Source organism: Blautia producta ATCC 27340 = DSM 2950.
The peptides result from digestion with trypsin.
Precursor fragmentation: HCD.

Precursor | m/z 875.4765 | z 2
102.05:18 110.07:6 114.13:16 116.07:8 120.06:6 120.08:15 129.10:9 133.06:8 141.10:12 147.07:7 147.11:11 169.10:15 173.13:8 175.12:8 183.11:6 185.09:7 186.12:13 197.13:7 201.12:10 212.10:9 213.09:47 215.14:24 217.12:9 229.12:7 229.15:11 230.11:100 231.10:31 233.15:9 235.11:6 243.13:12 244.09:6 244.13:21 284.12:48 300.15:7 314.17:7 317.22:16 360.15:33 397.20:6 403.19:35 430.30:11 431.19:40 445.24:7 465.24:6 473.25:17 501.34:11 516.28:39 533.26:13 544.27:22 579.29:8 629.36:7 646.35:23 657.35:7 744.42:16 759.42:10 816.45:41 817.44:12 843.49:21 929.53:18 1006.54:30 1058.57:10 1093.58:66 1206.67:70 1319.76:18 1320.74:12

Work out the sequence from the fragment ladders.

Neutral precursor mass: 1748.938 Da, from m/z 875.4765 at charge 2+.

y ions, from the C-terminus, starting at water plus a proton (19.018):
y1 147.11: +128.09 = K
y3 317.22: +170.11 = a gap that fits A + V, or G + L/I (order open)
y4 430.30: +113.08 = L/I
y5 501.34: +71.04 = A
y7 744.42: +243.08 = a gap that fits D + Q, or E + N (order open)
y8 843.49: +99.07 = V
y9 1006.54: +163.05 = Y
y10 1093.58: +87.04 = S
y11 1206.67: +113.09 = L/I
y12 1319.76: +113.09 = L/I
What is left from the last y ion to MH+: 430.19 = unidentified residues

For the b series, read from the N-terminus and start from a proton (1.007):
b2 169.10: +168.09 = a gap that fits A + P (order open)
b3 284.12: +115.02 = D
b4 431.19: +147.07 = F
b5 544.27: +113.08 = L/I
b6 657.35: +113.08 = L/I

From these steps alone: [168.09]DFLLSYV[243.08]AL[170.11]K. L stands for leucine or isoleucine, which have the same mass.

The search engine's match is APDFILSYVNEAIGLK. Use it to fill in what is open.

168.09 Da is AP, whose residues add up to 168.090.
243.08 Da is NE, whose residues add up to 243.086.
170.11 Da is GL, whose residues add up to 170.106.
The whole peptide comes to 1748.935 Da, against 1748.938 measured.

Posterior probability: 0.99
Assignments: 1206.67: y11 | 1093.58: y10 | 284.12: b3 | 431.19: b4 | 516.28: a5 | 403.19: a4 | 360.15: int PDF | 1006.54: y9 | 544.27: b5 | 843.49: y8 | 1319.76: y12 | 102.05: immonium E | 744.42: y7 | 317.22: y3 | 169.10: b2 | 120.08: immonium F | 141.10: a2 | 430.30: y4 | 147.11: y1 | 501.34: y5 | 129.10: y1-H2O | 629.36: a6 | 314.17: int EAI | 657.35: b6